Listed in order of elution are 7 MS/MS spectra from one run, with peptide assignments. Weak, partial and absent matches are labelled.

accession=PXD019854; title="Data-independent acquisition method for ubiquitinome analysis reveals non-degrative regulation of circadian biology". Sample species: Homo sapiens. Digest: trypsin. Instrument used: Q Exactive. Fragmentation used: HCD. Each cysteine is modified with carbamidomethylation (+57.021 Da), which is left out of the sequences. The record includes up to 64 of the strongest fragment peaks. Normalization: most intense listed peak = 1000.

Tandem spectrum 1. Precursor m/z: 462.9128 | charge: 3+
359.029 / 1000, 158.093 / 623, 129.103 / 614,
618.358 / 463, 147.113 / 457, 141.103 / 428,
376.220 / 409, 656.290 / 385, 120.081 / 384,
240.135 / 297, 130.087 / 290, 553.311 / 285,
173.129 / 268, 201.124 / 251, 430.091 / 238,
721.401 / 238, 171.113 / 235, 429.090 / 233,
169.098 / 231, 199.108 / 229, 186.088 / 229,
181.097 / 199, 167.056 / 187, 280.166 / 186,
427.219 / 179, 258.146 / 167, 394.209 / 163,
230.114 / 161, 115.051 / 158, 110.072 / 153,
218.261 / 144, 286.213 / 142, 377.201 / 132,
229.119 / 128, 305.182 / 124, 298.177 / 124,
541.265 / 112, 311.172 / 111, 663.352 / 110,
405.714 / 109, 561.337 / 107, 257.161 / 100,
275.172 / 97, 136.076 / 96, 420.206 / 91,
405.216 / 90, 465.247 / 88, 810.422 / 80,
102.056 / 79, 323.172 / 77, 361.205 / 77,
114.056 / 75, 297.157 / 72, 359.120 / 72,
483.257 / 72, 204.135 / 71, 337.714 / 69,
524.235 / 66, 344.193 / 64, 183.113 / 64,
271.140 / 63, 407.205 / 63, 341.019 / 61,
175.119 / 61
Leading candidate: PTVENDLK[GG]TQK
Posterior probability: 99%
Modified residues: a diglycine remnant of ubiquitin on K8
Explained intensity: 36%
Bond coverage: 9 of 10
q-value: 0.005
Labelled peaks:
359.029 / 1000 unassigned, 158.093 / 623 unassigned, 129.103 / 614 y1-H2O,
618.358 / 463 y4, 147.113 / 457 y1, 141.103 / 428 unassigned,
376.220 / 409 y3, 656.290 / 385 b6, 120.081 / 384 unassigned,
240.135 / 297 unassigned, 130.087 / 290 y1-NH3, 553.311 / 285 unassigned,
173.129 / 268 unassigned, 201.124 / 251 unassigned, 430.091 / 238 unassigned,
721.401 / 238 unassigned, 171.113 / 235 a2, 429.090 / 233 unassigned,
169.098 / 231 unassigned, 199.108 / 229 b2, 186.088 / 229 unassigned,
181.097 / 199 b2-H2O, 167.056 / 187 unassigned, 280.166 / 186 b3-H2O,
427.219 / 179 b4, 258.146 / 167 y2-NH3, 394.209 / 163 unassigned,
230.114 / 161 unassigned, 115.051 / 158 unassigned, 110.072 / 153 unassigned,
218.261 / 144 unassigned, 286.213 / 142 unassigned, 377.201 / 132 unassigned,
229.119 / 128 unassigned, 305.182 / 124 unassigned, 298.177 / 124 b3,
541.265 / 112 b5, 311.172 / 111 unassigned, 663.352 / 110 unassigned,
405.714 / 109 unassigned, 561.337 / 107 unassigned, 257.161 / 100 y2-H2O,
275.172 / 97 y2, 136.076 / 96 unassigned, 420.206 / 91 unassigned,
405.216 / 90 unassigned, 465.247 / 88 unassigned, 810.422 / 80 unassigned,
102.056 / 79 imm(E), 323.172 / 77 unassigned, 361.205 / 77 unassigned,
114.056 / 75 unassigned, 297.157 / 72 unassigned, 359.120 / 72 internal END,
483.257 / 72 unassigned, 204.135 / 71 unassigned, 337.714 / 69 unassigned,
524.235 / 66 b5-NH3, 344.193 / 64 unassigned, 183.113 / 64 unassigned,
271.140 / 63 unassigned, 407.205 / 63 unassigned, 341.019 / 61 unassigned,
175.119 / 61 unassigned

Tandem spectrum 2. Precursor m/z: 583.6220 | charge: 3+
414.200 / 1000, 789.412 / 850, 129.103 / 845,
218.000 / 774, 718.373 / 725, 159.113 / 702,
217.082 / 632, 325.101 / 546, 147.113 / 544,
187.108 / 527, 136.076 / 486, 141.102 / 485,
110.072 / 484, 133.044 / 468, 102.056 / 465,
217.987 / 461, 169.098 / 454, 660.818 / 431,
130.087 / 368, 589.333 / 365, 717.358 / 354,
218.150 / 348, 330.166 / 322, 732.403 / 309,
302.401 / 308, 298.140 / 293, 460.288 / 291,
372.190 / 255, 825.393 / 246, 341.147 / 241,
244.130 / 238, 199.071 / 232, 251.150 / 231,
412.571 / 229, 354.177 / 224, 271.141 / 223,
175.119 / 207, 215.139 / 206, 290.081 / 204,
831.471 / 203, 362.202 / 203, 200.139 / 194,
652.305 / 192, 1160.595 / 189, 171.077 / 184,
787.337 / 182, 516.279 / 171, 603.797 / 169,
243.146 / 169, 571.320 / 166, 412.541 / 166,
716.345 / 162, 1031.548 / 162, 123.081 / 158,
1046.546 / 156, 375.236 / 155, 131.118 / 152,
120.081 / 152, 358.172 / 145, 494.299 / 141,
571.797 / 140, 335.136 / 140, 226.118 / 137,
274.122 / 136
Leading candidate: VSELCEK[GG]AEEK[GG]AK
Posterior probability: 90%
Modified residues: a diglycine remnant of ubiquitin on K7 and a diglycine remnant of ubiquitin on K11
Explained intensity: 47%
Bond coverage: 12 of 12
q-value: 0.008
Labelled peaks:
414.200 / 1000 unassigned, 789.412 / 850 y6, 129.103 / 845 y1-H2O,
218.000 / 774 unassigned, 718.373 / 725 y5, 159.113 / 702 a2,
217.082 / 632 unassigned, 325.101 / 546 unassigned, 147.113 / 544 y1,
187.108 / 527 b2, 136.076 / 486 unassigned, 141.102 / 485 unassigned,
110.072 / 484 unassigned, 133.044 / 468 imm(C(cam)), 102.056 / 465 imm(E),
217.987 / 461 unassigned, 169.098 / 454 b2-H2O, 660.818 / 431 y9²⁺,
130.087 / 368 y1-NH3, 589.333 / 365 y4, 717.358 / 354 y10²⁺,
218.150 / 348 y2, 330.166 / 322 internal SEL, 732.403 / 309 unassigned,
302.401 / 308 unassigned, 298.140 / 293 b3-H2O, 460.288 / 291 y3,
372.190 / 255 unassigned, 825.393 / 246 y12²⁺, 341.147 / 241 unassigned,
244.130 / 238 unassigned, 199.071 / 232 unassigned, 251.150 / 231 unassigned,
412.571 / 229 unassigned, 354.177 / 224 unassigned, 271.141 / 223 unassigned,
175.119 / 207 unassigned, 215.139 / 206 unassigned, 290.081 / 204 unassigned,
831.471 / 203 unassigned, 362.202 / 203 unassigned, 200.139 / 194 y2-H2O,
652.305 / 192 y9-NH3²⁺, 1160.595 / 189 y8, 171.077 / 184 unassigned,
787.337 / 182 unassigned, 516.279 / 171 y7²⁺, 603.797 / 169 unassigned,
243.146 / 169 unassigned, 571.320 / 166 y4-H2O, 412.541 / 166 unassigned,
716.345 / 162 unassigned, 1031.548 / 162 y7, 123.081 / 158 unassigned,
1046.546 / 156 unassigned, 375.236 / 155 unassigned, 131.118 / 152 unassigned,
120.081 / 152 unassigned, 358.172 / 145 unassigned, 494.299 / 141 unassigned,
571.797 / 140 y8-H2O²⁺, 335.136 / 140 unassigned, 226.118 / 137 unassigned,
274.122 / 136 unassigned

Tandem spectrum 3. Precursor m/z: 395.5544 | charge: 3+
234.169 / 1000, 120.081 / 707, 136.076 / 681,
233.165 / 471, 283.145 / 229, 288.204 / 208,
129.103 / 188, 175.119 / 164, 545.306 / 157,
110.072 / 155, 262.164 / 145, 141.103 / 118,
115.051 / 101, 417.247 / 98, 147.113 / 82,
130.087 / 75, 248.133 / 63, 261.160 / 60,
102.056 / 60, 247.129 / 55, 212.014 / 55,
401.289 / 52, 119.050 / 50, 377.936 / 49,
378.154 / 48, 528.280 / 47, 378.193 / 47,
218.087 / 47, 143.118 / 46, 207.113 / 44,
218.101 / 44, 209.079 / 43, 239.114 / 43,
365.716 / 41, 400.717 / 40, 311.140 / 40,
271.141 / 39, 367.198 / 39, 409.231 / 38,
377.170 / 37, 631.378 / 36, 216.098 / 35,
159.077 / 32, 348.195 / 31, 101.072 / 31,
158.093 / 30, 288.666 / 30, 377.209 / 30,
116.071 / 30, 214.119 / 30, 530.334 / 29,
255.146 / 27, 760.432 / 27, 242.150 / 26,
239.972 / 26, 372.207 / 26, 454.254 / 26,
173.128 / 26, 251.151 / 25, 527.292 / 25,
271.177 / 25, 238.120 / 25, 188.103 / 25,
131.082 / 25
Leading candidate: unassigned

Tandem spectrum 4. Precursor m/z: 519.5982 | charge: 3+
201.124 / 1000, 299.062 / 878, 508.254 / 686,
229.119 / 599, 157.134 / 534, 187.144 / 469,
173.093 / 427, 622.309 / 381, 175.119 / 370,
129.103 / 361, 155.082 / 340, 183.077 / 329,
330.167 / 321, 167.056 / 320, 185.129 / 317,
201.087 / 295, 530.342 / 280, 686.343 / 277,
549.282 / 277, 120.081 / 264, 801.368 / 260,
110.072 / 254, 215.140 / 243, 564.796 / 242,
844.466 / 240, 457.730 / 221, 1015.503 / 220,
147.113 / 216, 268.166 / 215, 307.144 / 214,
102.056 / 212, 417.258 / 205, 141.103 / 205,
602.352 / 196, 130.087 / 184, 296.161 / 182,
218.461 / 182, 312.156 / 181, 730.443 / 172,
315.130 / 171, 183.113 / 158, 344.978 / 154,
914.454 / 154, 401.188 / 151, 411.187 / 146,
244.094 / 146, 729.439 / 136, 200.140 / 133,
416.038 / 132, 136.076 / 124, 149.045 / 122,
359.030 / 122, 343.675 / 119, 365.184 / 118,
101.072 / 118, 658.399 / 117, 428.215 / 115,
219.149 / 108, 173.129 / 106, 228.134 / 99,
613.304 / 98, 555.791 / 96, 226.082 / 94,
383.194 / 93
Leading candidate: EAIN[Deamidated]ITLDHK[GG]CK
Posterior probability: 90%
Modified residues: deamidation on N4 and a diglycine remnant of ubiquitin on K10
Explained intensity: 41%
Bond coverage: 10 of 11
Labelled peaks:
201.124 / 1000 unassigned, 299.062 / 878 unassigned, 508.254 / 686 y7²⁺,
229.119 / 599 unassigned, 157.134 / 534 unassigned, 187.144 / 469 unassigned,
173.093 / 427 a2, 622.309 / 381 y9²⁺, 175.119 / 370 unassigned,
129.103 / 361 y1-H2O, 155.082 / 340 unassigned, 183.077 / 329 b2-H2O,
330.167 / 321 internal N[Deamidated]IT, 167.056 / 320 unassigned, 185.129 / 317 unassigned,
201.087 / 295 b2, 530.342 / 280 unassigned, 686.343 / 277 y4,
549.282 / 277 y3, 120.081 / 264 unassigned, 801.368 / 260 y5,
110.072 / 254 imm(H), 215.140 / 243 unassigned, 564.796 / 242 y8²⁺,
844.466 / 240 unassigned, 457.730 / 221 y6²⁺, 1015.503 / 220 y7,
147.113 / 216 y1, 268.166 / 215 unassigned, 307.144 / 214 y2,
102.056 / 212 a1, 417.258 / 205 unassigned, 141.103 / 205 unassigned,
602.352 / 196 unassigned, 130.087 / 184 y1-NH3, 296.161 / 182 b3-H2O,
218.461 / 182 unassigned, 312.156 / 181 internal N[Deamidated]IT-H2O, 730.443 / 172 unassigned,
315.130 / 171 unassigned, 183.113 / 158 unassigned, 344.978 / 154 unassigned,
914.454 / 154 y6, 401.188 / 151 y5²⁺, 411.187 / 146 b4-H2O,
244.094 / 146 unassigned, 729.439 / 136 unassigned, 200.140 / 133 unassigned,
416.038 / 132 unassigned, 136.076 / 124 unassigned, 149.045 / 122 unassigned,
359.030 / 122 unassigned, 343.675 / 119 y4²⁺, 365.184 / 118 unassigned,
101.072 / 118 unassigned, 658.399 / 117 unassigned, 428.215 / 115 unassigned,
219.149 / 108 unassigned, 173.129 / 106 unassigned, 228.134 / 99 unassigned,
613.304 / 98 y9-H2O²⁺, 555.791 / 96 y8-H2O²⁺, 226.082 / 94 unassigned,
383.194 / 93 unassigned

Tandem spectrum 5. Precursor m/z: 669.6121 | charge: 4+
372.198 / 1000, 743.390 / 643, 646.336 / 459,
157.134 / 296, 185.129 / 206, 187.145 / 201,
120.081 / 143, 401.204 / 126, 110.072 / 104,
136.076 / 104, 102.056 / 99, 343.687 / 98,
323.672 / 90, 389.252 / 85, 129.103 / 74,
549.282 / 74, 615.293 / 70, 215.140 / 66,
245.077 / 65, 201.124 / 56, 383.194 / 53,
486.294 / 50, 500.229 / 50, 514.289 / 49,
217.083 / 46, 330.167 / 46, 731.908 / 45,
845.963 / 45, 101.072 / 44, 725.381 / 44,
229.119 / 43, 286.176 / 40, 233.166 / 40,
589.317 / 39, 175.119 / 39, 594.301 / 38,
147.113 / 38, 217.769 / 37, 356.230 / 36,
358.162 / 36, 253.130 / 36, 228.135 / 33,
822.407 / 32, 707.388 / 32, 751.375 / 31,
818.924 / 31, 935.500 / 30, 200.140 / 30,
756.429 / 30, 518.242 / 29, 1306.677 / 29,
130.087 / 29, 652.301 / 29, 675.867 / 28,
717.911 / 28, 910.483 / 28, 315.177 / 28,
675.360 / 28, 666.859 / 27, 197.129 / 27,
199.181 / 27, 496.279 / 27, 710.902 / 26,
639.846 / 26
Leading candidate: ALTDIK[GG]IATGHNIIDELPPCK[GG]K
Posterior probability: 85%
Close rivals: another sequence or form (15%)
Modified residues: a diglycine remnant of ubiquitin on K6 and a diglycine remnant of ubiquitin on K21
Explained intensity: 80%
Bond coverage: 14 of 21
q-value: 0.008
Labelled peaks:
372.198 / 1000 y5²⁺, 743.390 / 643 y5, 646.336 / 459 y4,
157.134 / 296 a2, 185.129 / 206 b2, 187.145 / 201 internal LT-CO,
120.081 / 143 unassigned, 401.204 / 126 b4, 110.072 / 104 imm(H),
136.076 / 104 unassigned, 102.056 / 99 imm(E), 343.687 / 98 unassigned,
323.672 / 90 y4²⁺, 389.252 / 85 y2, 129.103 / 74 y1-H2O,
549.282 / 74 y3, 615.293 / 70 unassigned, 215.140 / 66 internal LT,
245.077 / 65 internal DE, 201.124 / 56 internal DI-CO, 383.194 / 53 b4-H2O,
486.294 / 50 a5, 500.229 / 50 internal PCK[GG], 514.289 / 49 b5,
217.083 / 46 internal TD, 330.167 / 46 internal LTD, 731.908 / 45 b13²⁺,
845.963 / 45 b15²⁺, 101.072 / 44 unassigned, 725.381 / 44 unassigned,
229.119 / 43 internal DI, 286.176 / 40 b3, 233.166 / 40 unassigned,
589.317 / 39 unassigned, 175.119 / 39 unassigned, 594.301 / 38 unassigned,
147.113 / 38 y1, 217.769 / 37 unassigned, 356.230 / 36 internal IK[GG],
358.162 / 36 internal IDE, 253.130 / 36 unassigned, 228.135 / 33 internal NI,
822.407 / 32 unassigned, 707.388 / 32 unassigned, 751.375 / 31 unassigned,
818.924 / 31 unassigned, 935.500 / 30 unassigned, 200.140 / 30 internal NI-CO,
756.429 / 30 b6, 518.242 / 29 unassigned, 1306.677 / 29 unassigned,
130.087 / 29 y1-NH3, 652.301 / 29 unassigned, 675.867 / 28 b12²⁺ isotope,
717.911 / 28 unassigned, 910.483 / 28 b16²⁺, 315.177 / 28 unassigned,
675.360 / 28 b12²⁺, 666.859 / 27 unassigned, 197.129 / 27 internal LT-H2O,
199.181 / 27 unassigned, 496.279 / 27 b5-H2O, 710.902 / 26 unassigned,
639.846 / 26 unassigned

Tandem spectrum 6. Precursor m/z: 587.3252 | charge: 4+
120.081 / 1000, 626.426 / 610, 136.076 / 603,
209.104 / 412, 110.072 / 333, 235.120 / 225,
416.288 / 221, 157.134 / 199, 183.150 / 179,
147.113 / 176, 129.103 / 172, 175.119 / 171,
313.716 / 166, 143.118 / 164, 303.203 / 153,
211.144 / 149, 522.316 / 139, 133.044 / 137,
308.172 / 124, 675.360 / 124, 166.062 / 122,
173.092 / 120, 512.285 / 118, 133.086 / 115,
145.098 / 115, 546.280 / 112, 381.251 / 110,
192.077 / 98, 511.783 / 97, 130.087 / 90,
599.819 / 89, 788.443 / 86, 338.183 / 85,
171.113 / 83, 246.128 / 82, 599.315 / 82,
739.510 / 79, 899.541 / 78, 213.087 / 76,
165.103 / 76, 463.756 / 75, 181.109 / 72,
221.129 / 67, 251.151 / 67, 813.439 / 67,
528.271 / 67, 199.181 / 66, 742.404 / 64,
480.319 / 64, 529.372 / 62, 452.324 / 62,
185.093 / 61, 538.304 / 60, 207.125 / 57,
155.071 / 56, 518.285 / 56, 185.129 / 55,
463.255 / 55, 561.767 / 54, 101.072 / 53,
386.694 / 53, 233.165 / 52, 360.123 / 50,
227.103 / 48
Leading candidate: AHVTHPELK[GG]ATFCLPILGVK at M+1
Posterior probability: 99%
Modified residues: a diglycine remnant of ubiquitin on K9
Explained intensity: 64%
Bond coverage: 12 of 19
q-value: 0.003
Labelled peaks:
120.081 / 1000 imm(F), 626.426 / 610 y6, 136.076 / 603 unassigned,
209.104 / 412 b2, 110.072 / 333 imm(H), 235.120 / 225 internal HP,
416.288 / 221 y4, 157.134 / 199 unassigned, 183.150 / 179 internal LP-CO,
147.113 / 176 y1, 129.103 / 172 y1-H2O, 175.119 / 171 unassigned,
313.716 / 166 y6²⁺, 143.118 / 164 internal LG-CO, 303.203 / 153 y3,
211.144 / 149 internal LP, 522.316 / 139 unassigned, 133.044 / 137 imm(C(cam)),
308.172 / 124 b3, 675.360 / 124 unassigned, 166.062 / 122 unassigned,
173.092 / 120 internal AT, 512.285 / 118 unassigned, 133.086 / 115 unassigned,
145.098 / 115 internal AT-CO, 546.280 / 112 b5, 381.251 / 110 internal PILG,
192.077 / 98 unassigned, 511.783 / 97 unassigned, 130.087 / 90 y1-NH3,
599.819 / 89 b10²⁺, 788.443 / 86 unassigned, 338.183 / 85 internal HVT,
171.113 / 83 internal LG, 246.128 / 82 unassigned, 599.315 / 82 unassigned,
739.510 / 79 y7, 899.541 / 78 y8, 213.087 / 76 unassigned,
165.103 / 76 unassigned, 463.756 / 75 unassigned, 181.109 / 72 a2,
221.129 / 67 unassigned, 251.151 / 67 unassigned, 813.439 / 67 unassigned,
528.271 / 67 b5-H2O, 199.181 / 66 unassigned, 742.404 / 64 unassigned,
480.319 / 64 internal PILGV, 529.372 / 62 y5, 452.324 / 62 unassigned,
185.093 / 61 unassigned, 538.304 / 60 unassigned, 207.125 / 57 internal HP-CO,
155.071 / 56 unassigned, 518.285 / 56 a5, 185.129 / 55 unassigned,
463.255 / 55 unassigned, 561.767 / 54 unassigned, 101.072 / 53 unassigned,
386.694 / 53 b7²⁺, 233.165 / 52 unassigned, 360.123 / 50 unassigned,
227.103 / 48 internal PE

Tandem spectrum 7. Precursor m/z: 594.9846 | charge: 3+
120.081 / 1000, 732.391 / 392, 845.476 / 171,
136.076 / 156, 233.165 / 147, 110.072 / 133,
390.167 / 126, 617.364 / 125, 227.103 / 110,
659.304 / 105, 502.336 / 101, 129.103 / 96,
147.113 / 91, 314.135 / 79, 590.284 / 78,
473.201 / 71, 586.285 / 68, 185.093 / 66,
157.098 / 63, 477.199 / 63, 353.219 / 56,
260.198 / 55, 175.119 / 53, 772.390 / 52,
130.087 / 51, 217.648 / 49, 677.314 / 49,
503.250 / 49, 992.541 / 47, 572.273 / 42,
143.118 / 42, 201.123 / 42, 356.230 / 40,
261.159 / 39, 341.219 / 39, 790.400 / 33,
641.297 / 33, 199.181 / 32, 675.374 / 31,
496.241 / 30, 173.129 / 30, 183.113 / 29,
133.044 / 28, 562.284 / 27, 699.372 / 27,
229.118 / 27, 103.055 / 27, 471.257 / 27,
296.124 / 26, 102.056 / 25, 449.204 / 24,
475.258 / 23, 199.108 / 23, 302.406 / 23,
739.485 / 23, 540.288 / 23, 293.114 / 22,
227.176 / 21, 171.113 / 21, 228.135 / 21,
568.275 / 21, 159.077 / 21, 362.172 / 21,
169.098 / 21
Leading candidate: SPEYLSLFIDDK[GG]LK at M+1
Posterior probability: 99%
Modified residues: a diglycine remnant of ubiquitin on K12
Explained intensity: 82%
Bond coverage: 12 of 13
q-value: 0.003
Labelled peaks:
120.081 / 1000 imm(F), 732.391 / 392 y5, 845.476 / 171 y6,
136.076 / 156 imm(Y), 233.165 / 147 internal LF-CO, 110.072 / 133 unassigned,
390.167 / 126 internal PEY, 617.364 / 125 y4, 227.103 / 110 internal PE,
659.304 / 105 b6-H2O, 502.336 / 101 y3, 129.103 / 96 y1-H2O,
147.113 / 91 y1, 314.135 / 79 b3, 590.284 / 78 b5,
473.201 / 71 internal DDK[GG], 586.285 / 68 internal IDDK[GG], 185.093 / 66 b2,
157.098 / 63 a2, 477.199 / 63 b4, 353.219 / 56 unassigned,
260.198 / 55 y2, 175.119 / 53 unassigned, 772.390 / 52 b7-H2O,
130.087 / 51 y1-NH3, 217.648 / 49 unassigned, 677.314 / 49 b6,
503.250 / 49 internal PEYL, 992.541 / 47 y7, 572.273 / 42 b5-H2O,
143.118 / 42 unassigned, 201.123 / 42 internal LS, 356.230 / 40 internal K[GG]L,
261.159 / 39 internal LF, 341.219 / 39 unassigned, 790.400 / 33 b7,
641.297 / 33 unassigned, 199.181 / 32 unassigned, 675.374 / 31 unassigned,
496.241 / 30 unassigned, 173.129 / 30 internal LS-CO, 183.113 / 29 internal LS-H2O,
133.044 / 28 unassigned, 562.284 / 27 unassigned, 699.372 / 27 unassigned,
229.118 / 27 internal ID, 103.055 / 27 unassigned, 471.257 / 27 internal DK[GG]L,
296.124 / 26 b3-H2O, 102.056 / 25 imm(E), 449.204 / 24 a4,
475.258 / 23 unassigned, 199.108 / 23 internal PE-CO, 302.406 / 23 unassigned,
739.485 / 23 unassigned, 540.288 / 23 unassigned, 293.114 / 22 internal EY,
227.176 / 21 unassigned, 171.113 / 21 unassigned, 228.135 / 21 unassigned,
568.275 / 21 unassigned, 159.077 / 21 unassigned, 362.172 / 21 unassigned,
169.098 / 21 unassigned